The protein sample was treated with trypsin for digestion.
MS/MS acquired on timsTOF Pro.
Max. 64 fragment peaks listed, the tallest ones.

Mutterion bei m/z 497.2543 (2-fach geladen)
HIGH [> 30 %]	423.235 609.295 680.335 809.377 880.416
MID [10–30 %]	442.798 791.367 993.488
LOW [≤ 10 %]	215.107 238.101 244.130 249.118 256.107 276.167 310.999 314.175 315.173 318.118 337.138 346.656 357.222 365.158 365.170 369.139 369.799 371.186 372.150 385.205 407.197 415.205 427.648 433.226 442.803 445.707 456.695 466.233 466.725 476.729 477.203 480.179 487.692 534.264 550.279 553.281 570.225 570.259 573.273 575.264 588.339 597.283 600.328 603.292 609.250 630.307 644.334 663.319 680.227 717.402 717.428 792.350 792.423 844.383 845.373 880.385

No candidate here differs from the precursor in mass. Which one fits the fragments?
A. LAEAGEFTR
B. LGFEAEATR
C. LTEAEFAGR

Final answer: A, LAEAGEFTR. Per candidate, the matched b and y ions number 8 for A, 2 for B and 1 for C.

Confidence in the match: firm
What each peak is: [(276.167, "y2"), (314.175, "b3"), (385.205, "b4"), (423.235, "y3"), (534.264, "y4-H2O"), (609.295, "y5"), (680.335, "y6"), (791.367, "y7-H2O"), (792.350, "y7-NH3"), (809.377, "y7"), (880.416, "y8")]